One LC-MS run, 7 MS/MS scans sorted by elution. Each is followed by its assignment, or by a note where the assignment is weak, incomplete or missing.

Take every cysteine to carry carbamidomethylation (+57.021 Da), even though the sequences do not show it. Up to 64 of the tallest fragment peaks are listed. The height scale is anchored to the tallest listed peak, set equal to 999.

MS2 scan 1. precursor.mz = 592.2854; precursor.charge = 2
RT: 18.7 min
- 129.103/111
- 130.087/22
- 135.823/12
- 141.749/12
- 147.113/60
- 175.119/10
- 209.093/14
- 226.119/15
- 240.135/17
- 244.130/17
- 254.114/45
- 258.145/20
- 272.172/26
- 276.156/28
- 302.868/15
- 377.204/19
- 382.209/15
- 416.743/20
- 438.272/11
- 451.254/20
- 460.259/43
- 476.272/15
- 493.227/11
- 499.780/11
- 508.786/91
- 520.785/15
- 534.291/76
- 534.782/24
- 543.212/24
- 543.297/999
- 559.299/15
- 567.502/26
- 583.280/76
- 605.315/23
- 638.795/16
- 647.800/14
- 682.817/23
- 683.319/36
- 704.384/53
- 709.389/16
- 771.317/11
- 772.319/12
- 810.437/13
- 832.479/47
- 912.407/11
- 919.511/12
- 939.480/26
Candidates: {"S(+79.97)PSKVEVTEK": "99%"}
Modifications: phosphorylation on S1; Matched intensity: 79%; Species: Homo sapiens
Identified fragments: 543.297 = precursor-H3PO4++ | 129.103 = y1-H2O | 508.786 = y9++ | 583.280 = precursor-H2O++ | 147.113 = y1 | 704.384 = y6 | 832.479 = y7 | 254.114 = b3-H3PO4 | 460.259 = y8++ | 276.156 = y2 | 939.480 = b9-H3PO4 | 605.315 = y5 | 130.087 = y1-NH3 | 258.145 = y2-H2O | 416.743 = y7++ | 451.254 = y8-H2O++ | 377.204 = y3 | 709.389 = b7-H3PO4 | 382.209 = b4-H3PO4 | 476.272 = y4 | 810.437 = b8-H3PO4 | 919.511 = y8 | 499.780 = y9-H2O++

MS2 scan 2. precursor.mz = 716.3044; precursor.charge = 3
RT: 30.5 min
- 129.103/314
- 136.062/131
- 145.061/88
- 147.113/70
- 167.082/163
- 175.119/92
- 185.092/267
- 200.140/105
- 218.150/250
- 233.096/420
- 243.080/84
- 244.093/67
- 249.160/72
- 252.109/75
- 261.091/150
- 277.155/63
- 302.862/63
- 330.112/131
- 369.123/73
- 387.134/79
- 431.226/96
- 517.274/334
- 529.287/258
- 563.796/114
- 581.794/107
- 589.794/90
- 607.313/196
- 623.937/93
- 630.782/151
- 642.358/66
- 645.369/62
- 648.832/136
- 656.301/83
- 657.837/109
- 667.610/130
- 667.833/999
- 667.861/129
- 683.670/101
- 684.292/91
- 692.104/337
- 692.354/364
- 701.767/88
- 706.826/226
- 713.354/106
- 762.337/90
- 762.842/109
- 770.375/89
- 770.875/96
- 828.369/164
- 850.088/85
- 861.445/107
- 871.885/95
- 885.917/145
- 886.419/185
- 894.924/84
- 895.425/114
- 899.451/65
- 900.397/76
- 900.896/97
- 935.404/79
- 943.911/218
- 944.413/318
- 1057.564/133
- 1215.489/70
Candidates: {"EMSGSNETSS(+79.97)PVSEKPSASR": "95%"}
Modifications: phosphorylation on S10; Matched intensity: 43%; Species: Homo sapiens
Identified fragments: 233.096 = a2 | 517.274 = y5 | 944.413 = y18++ isotope | 529.287 = y10++ | 706.826 = y13++ | 943.911 = y18++ | 607.313 = y12-H3PO4++ | 828.369 = y15++ | 261.091 = b2 | 1057.564 = y10 | 330.112 = b3-H2O | 563.796 = y11-H3PO4++ | 895.425 = y18-H3PO4++ isotope | 657.837 = y13-H3PO4++ | 762.842 = y14-H2O++ isotope | 861.445 = y8 | 900.896 = y17++ isotope | 431.226 = y8++ | 871.885 = y16++ | 175.119 = y1 | 762.337 = y14-H2O++ | 243.080 = b2-H2O | 894.924 = y18-H3PO4++ | 656.301 = y12++ | 935.404 = y18-NH3++ | 387.134 = b4-H2O | 900.397 = y17++ | 645.369 = y6

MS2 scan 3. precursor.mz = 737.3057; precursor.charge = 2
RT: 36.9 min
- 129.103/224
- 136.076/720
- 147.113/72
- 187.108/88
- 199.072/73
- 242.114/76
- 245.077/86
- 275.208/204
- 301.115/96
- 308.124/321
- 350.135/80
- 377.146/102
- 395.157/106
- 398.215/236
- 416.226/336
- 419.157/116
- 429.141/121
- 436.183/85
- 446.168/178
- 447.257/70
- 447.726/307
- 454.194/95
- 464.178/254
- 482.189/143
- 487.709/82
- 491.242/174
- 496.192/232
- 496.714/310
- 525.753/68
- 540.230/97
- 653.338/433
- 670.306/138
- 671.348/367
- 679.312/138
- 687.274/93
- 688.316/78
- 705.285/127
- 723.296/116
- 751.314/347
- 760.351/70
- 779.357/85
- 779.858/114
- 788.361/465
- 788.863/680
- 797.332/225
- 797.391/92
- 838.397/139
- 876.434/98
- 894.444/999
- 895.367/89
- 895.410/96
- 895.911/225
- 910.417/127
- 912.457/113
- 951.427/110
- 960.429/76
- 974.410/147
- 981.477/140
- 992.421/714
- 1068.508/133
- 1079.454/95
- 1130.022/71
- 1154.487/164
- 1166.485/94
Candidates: {"SGYSSPGSPGTPGS(+79.97)R": "60%", "SGYSSPGSPGT(+79.97)PGSR": "25%"}
Same sequence; the site is what is uncertain.
Species: Homo sapiens
Identified fragments under the best match: 894.444 = y10-H3PO4 | 136.076 = immonium Y | 992.421 = y10 | 653.338 = y7-H3PO4 | 751.314 = y7 | 308.124 = b3 | 496.714 = y10++ | 447.726 = y10-H3PO4++ | 464.178 = b5-H2O | 398.215 = y4-H3PO4 | 496.192 = y4 | 491.242 = y11-H3PO4++ | 974.410 = y10-H2O | 482.189 = b5 | 981.477 = y11-H3PO4 | 1068.508 = y12-H3PO4 | 705.285 = b8-H2O | 723.296 = b8 | 395.157 = b4 | 377.146 = b4-H2O | 540.230 = y11++ | 454.194 = a5 | 1079.454 = y11 | 1166.485 = y12 | 797.391 = y9-H3PO4 | 895.367 = y9 | 487.709 = y10-H2O++ | 688.316 = precursor-H3PO4++ | 242.114 = int SPG

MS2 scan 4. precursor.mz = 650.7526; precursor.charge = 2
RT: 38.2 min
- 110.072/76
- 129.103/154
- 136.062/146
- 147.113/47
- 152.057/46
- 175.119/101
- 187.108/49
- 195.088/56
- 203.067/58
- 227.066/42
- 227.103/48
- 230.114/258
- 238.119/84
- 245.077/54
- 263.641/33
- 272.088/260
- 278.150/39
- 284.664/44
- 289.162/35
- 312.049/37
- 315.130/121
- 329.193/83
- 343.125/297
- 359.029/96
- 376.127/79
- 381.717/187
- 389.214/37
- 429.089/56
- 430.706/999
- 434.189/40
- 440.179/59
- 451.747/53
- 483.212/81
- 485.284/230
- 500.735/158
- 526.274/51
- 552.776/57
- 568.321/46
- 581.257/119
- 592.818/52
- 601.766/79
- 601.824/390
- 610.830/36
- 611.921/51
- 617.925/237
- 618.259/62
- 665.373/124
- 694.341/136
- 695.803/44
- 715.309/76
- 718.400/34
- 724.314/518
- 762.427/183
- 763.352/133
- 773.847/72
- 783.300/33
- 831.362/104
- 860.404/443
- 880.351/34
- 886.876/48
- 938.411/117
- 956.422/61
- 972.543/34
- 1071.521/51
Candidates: {"SDS(+79.97)APPT(+79.97)PVNR": "98%"}
Modifications: phosphorylation on S3 and phosphorylation on T7; Matched intensity: 46%; Species: Homo sapiens
Identified fragments: 430.706 = y7++ | 860.404 = y7 | 343.125 = b4-H3PO4 | 272.088 = b3-H3PO4 | 485.284 = y4 | 381.717 = y7-H3PO4++ | 762.427 = y7-H3PO4 | 500.735 = y9-H3PO4++ | 763.352 = y6 | 665.373 = y6-H3PO4 | 175.119 = y1 | 601.766 = precursor-H3PO4++ | 376.127 = int PPT(+79.97) | 440.179 = b5-H3PO4 | 203.067 = b2 | 568.321 = y5-H3PO4 | 284.664 = y5-H3PO4++ | 289.162 = y2

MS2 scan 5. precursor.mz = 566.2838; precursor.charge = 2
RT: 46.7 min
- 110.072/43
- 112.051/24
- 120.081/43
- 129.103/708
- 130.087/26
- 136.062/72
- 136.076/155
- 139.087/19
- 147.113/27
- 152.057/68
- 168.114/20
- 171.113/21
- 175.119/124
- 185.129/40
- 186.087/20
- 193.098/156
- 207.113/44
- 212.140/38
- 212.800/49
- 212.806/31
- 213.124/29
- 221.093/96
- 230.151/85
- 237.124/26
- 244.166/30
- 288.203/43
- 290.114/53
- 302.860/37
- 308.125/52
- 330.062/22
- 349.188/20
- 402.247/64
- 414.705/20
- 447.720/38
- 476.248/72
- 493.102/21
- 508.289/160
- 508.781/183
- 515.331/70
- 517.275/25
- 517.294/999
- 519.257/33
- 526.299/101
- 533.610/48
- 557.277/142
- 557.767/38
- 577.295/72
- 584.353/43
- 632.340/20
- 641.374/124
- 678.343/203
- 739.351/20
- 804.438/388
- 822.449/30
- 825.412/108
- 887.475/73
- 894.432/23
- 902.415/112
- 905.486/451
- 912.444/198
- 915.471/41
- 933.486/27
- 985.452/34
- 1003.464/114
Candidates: {"KTYGS(+79.97)INLR": "99%"}
Modifications: phosphorylation on S5; Matched intensity: 50%; Species: Homo sapiens
Identified fragments: 517.294 = precursor-H3PO4++ | 905.486 = y8-H3PO4 | 804.438 = y7-H3PO4 | 136.076 = immonium Y | 557.277 = precursor-H2O++ | 641.374 = y6-H3PO4 | 175.119 = y1 | 1003.464 = y8 | 902.415 = y7 | 230.151 = b2 | 515.331 = y4 | 402.247 = y3 | 288.203 = y2 | 584.353 = y5-H3PO4 | 557.767 = precursor-NH3++ | 212.140 = b2-H2O | 985.452 = y8-H2O | 519.257 = b5-H3PO4 | 213.124 = b2-NH3 | 632.340 = b6-H3PO4 | 739.351 = y6
Probable second peptide in the scan: GYSFTTTAER, charge 2, m/z 566.77; its peaks: 221.093 = b2 | 308.125 = b3 | 476.248 = y4 | 577.295 = y5 | 678.343 = y6 | 825.412 = y7 | 912.444 = y8

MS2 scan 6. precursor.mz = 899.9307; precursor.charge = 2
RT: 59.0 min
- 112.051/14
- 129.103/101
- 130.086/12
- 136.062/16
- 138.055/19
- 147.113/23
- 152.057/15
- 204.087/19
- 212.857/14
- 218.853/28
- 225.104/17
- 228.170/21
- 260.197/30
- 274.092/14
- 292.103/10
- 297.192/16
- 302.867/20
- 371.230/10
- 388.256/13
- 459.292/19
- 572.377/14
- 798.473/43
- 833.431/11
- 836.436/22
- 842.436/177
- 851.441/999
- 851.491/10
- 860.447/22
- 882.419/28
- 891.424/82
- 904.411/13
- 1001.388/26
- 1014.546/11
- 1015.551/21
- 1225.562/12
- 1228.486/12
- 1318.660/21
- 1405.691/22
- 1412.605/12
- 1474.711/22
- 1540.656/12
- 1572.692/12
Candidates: {"KVS(+79.97)SSSESEPELAQLK": "40%", "KVSSS(+79.97)SESEPELAQLK": "20%", "KVSSSS(+79.97)ESEPELAQLK": "20%", "KVSS(+79.97)SSESEPELAQLK": "15%"}
Same sequence; the site is what is uncertain.
Species: Homo sapiens
Identified fragments under the best match: 129.103 = y1-H2O | 798.473 = y7 | 260.197 = y2 | 1001.388 = b9 | 147.113 = y1 | 228.170 = b2 | 459.292 = y4 | 297.192 = b3-H3PO4 | 572.377 = y5 | 388.256 = y3 | 130.086 = y1-NH3 | 1014.546 = y9 | 371.230 = y3-NH3

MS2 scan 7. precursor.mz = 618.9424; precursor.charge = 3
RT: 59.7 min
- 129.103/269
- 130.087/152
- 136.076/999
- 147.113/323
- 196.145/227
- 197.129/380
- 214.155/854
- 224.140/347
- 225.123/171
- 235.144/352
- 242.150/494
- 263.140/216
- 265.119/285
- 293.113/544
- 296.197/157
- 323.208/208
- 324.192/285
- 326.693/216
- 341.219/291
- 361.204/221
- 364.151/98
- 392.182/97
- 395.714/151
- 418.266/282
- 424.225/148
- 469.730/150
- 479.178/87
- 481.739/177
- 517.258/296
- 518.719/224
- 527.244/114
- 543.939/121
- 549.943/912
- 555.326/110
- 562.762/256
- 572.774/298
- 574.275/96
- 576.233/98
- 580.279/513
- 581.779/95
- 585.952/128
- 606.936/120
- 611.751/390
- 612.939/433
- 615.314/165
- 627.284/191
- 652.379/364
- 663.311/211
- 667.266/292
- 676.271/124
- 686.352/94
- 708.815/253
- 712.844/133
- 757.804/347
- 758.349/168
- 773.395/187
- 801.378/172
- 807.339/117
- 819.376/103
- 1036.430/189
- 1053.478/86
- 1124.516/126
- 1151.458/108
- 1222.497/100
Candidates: {"QLVYEADGCS(+79.97)PHGTLK": "99%"}
Modifications: phosphorylation on S10; Matched intensity: 71%; Species: Homo sapiens
Identified fragments: 136.076 = immonium Y | 214.155 = a2 | 293.113 = int YE | 242.150 = b2 | 612.939 = precursor-H2O+++ | 611.751 = y11++ | 652.379 = y6 | 235.144 = int VY-CO | 224.140 = b2-H2O | 757.804 = y13++ | 147.113 = y1 | 667.266 = y12-H2O++ | 341.219 = b3 | 265.119 = int YE-CO | 324.192 = b3-NH3 | 418.266 = y4 | 129.103 = y1-H2O | 562.762 = y11-H3PO4++ | 708.815 = y13-H3PO4++ | 518.719 = y9++ | 361.204 = y7-H3PO4++ | 263.140 = int VY | 326.693 = y6++ | 323.208 = b3-H2O | 627.284 = y12-H3PO4++ | 801.378 = b7-H2O | 225.123 = b2-NH3 | 758.349 = y14-H3PO4++ | 615.314 = b5-H2O | 130.087 = y1-NH3 | 469.730 = y9-H3PO4++ | 1124.516 = y11-H3PO4 | 676.271 = y12++ | 807.339 = y14++ | 527.244 = y10-H3PO4++ | 555.326 = y5 | 1151.458 = y10 | 1222.497 = y11 | 364.151 = int YEA | 576.233 = y10++ | 392.182 = int VYE | 686.352 = b6-H2O | 479.178 = int YEAD | 1053.478 = y10-H3PO4

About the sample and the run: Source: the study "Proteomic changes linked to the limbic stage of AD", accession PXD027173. Source organism: Homo sapiens. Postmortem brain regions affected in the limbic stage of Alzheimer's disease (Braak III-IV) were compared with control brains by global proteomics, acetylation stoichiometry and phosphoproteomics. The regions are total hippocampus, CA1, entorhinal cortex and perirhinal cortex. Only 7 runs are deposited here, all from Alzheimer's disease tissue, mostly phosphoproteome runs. Experimental condition: material: brain tissue, entorhinal cortex; clinical group: Alzheimer's disease (Braak stage III-IV); extract: Fe(III)-IMAC phosphopeptide enrichment. Proteolytic enzyme: trypsin. Recorded with HCD fragmentation (instrument: Q Exactive HF).